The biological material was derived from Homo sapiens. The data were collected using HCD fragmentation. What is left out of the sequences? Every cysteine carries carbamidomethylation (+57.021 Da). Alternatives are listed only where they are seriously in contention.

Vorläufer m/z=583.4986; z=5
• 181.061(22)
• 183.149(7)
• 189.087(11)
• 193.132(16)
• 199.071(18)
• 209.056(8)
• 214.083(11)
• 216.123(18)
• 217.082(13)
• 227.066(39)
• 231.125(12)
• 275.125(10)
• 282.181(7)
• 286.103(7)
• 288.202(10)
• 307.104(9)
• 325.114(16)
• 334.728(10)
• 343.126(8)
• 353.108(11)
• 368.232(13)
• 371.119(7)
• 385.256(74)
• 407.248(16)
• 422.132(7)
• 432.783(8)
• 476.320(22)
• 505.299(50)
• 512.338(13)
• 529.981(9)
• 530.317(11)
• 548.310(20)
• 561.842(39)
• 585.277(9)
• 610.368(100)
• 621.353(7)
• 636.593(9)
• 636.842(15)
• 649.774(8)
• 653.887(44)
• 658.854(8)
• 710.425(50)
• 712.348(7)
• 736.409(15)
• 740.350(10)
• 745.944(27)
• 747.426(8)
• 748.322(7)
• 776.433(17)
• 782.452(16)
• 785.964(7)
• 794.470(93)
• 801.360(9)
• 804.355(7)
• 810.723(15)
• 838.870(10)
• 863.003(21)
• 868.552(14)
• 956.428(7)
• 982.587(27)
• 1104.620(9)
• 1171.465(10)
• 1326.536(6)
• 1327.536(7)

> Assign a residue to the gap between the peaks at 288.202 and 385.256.
The peaks are 97.054 apart, matching proline (P) with residue mass 97.053.

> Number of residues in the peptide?
It has 28 residues.

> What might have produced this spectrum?
(-17.03)-QDGSSESSYKHHPALSPIARGPSGVPLR (very high, 99%)

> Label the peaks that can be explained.
y2	288.20
y3	385.26
y3 2+	193.13
y8	782.45
y10 2+	505.30
y11 2+	561.84
y12 2+	610.37
y12 3+	407.25
y13 2+	653.89
y14 2+	710.43
y15 2+	745.94
y16 2+	794.47
y16 3+	529.98
y17 2+	863.00
y18 3+	621.35
y21 3+	747.43
y22 3+	776.43
b2	227.07
b4	371.12
b12	1326.54
b15 2+	804.36
b24 3+	810.72
y3-NH3	368.23
y16-NH3 2+	785.96
b2-H2O	209.06
b4-H2O	353.11
b11-H2O	1171.47
b16-H2O 2+	838.87
a2	199.07
a4	343.13
internal-SE-CO	189.09
internal-SE	217.08
internal-HH	275.13
internal-PAL	282.18
y16 3+ isotope	530.32
b12 isotope	1327.54

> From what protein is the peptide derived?
Mucin-5AC (MUC5AC, P98088), residues 28 to 55.

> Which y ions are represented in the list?
y2, y3, y8, y10, y11, y12, y13, y14, y15, y16, y17, y18, y21 and y22.